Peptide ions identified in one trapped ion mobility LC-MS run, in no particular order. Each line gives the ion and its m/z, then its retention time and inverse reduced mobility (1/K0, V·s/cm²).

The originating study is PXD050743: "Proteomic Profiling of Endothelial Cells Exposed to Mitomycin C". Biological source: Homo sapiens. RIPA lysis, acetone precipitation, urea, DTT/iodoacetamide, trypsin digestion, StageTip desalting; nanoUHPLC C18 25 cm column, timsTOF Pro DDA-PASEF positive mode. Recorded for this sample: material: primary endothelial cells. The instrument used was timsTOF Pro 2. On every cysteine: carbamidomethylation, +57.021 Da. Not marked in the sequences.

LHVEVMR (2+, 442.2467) RT 14.8 min; 1/K0 = 0.834
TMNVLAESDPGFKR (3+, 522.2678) RT 25.3 min; 1/K0 = 0.833
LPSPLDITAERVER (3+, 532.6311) RT 36.3 min; 1/K0 = 0.805
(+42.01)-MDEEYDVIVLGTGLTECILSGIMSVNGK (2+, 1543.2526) RT 64.7 min; 1/K0 = 1.486
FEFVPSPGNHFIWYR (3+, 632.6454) RT 51.8 min; 1/K0 = 0.848
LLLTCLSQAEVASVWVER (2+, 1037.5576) RT 58.9 min; 1/K0 = 1.200
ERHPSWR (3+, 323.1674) RT 6.3 min; 1/K0 = 0.684
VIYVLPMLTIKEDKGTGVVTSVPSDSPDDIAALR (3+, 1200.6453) RT 56.9 min; 1/K0 = 1.234
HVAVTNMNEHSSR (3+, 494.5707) RT 6.8 min; 1/K0 = 0.835
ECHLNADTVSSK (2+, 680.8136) RT 8.4 min; 1/K0 = 0.957
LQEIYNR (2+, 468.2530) RT 12.1 min; 1/K0 = 0.816
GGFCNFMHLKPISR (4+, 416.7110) RT 34.1 min; 1/K0 = 0.749
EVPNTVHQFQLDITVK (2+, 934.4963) RT 40.2 min; 1/K0 = 1.147
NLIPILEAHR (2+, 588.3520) RT 36.7 min; 1/K0 = 0.920
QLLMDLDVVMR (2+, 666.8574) RT 55.2 min; 1/K0 = 0.969
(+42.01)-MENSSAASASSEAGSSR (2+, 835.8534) RT 11.5 min; 1/K0 = 1.117
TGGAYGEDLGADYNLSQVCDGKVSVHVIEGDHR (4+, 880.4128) RT 36.5 min; 1/K0 = 1.066
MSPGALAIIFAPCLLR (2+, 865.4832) RT 62.8 min; 1/K0 = 1.193
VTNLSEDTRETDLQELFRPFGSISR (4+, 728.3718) RT 53.5 min; 1/K0 = 0.926
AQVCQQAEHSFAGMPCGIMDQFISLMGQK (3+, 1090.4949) RT 61.6 min; 1/K0 = 1.083
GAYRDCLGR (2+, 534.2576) RT 8.2 min; 1/K0 = 0.864
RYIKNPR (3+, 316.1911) RT 5.6 min; 1/K0 = 0.682
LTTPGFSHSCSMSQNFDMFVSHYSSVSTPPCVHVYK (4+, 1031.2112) RT 49.6 min; 1/K0 = 1.119
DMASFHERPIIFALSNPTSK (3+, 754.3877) RT 46.0 min; 1/K0 = 0.944
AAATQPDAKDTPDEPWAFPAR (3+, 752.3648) RT 31.6 min; 1/K0 = 0.917
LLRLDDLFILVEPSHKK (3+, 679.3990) RT 57.6 min; 1/K0 = 0.951
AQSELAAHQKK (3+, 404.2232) RT 5.0 min; 1/K0 = 0.697
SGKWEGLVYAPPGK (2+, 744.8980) RT 27.2 min; 1/K0 = 1.023
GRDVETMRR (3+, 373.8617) RT 5.8 min; 1/K0 = 0.705
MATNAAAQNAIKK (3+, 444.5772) RT 8.6 min; 1/K0 = 0.796
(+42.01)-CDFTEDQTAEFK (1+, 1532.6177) RT 29.6 min; 1/K0 = 1.555
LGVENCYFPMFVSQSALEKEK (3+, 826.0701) RT 52.2 min; 1/K0 = 1.056
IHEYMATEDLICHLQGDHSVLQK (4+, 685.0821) RT 39.9 min; 1/K0 = 0.927
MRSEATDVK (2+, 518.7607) RT 6.0 min; 1/K0 = 0.861
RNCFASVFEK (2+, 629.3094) RT 23.1 min; 1/K0 = 0.936
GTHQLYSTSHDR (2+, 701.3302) RT 6.4 min; 1/K0 = 1.000
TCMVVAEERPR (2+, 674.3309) RT 12.1 min; 1/K0 = 0.993
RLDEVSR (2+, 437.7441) RT 6.8 min; 1/K0 = 0.808
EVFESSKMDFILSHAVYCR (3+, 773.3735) RT 46.8 min; 1/K0 = 1.012
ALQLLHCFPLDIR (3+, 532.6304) RT 53.8 min; 1/K0 = 0.869
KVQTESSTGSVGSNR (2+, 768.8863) RT 6.0 min; 1/K0 = 1.002
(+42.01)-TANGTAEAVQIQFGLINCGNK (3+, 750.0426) RT 52.8 min; 1/K0 = 0.995
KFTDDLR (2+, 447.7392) RT 21.3 min; 1/K0 = 0.808
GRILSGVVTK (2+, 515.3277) RT 14.6 min; 1/K0 = 0.878
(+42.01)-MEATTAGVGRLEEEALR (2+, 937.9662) RT 47.3 min; 1/K0 = 1.194
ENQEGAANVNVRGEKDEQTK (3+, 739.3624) RT 7.2 min; 1/K0 = 0.957
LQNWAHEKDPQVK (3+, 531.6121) RT 10.6 min; 1/K0 = 0.820
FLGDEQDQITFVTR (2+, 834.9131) RT 40.8 min; 1/K0 = 1.069
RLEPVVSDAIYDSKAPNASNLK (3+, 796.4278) RT 29.2 min; 1/K0 = 1.071
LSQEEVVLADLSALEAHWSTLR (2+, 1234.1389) RT 61.9 min; 1/K0 = 1.447
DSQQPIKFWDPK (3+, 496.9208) RT 31.7 min; 1/K0 = 0.750
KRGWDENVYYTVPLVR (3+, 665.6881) RT 36.2 min; 1/K0 = 0.896
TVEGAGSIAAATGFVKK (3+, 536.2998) RT 28.4 min; 1/K0 = 0.878
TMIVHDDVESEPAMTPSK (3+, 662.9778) RT 21.1 min; 1/K0 = 0.867
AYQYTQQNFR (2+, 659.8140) RT 14.3 min; 1/K0 = 0.978
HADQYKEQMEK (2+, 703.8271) RT 6.1 min; 1/K0 = 0.993
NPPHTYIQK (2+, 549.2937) RT 7.9 min; 1/K0 = 0.891
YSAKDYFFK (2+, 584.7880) RT 24.2 min; 1/K0 = 0.933
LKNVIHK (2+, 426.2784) RT 6.4 min; 1/K0 = 0.775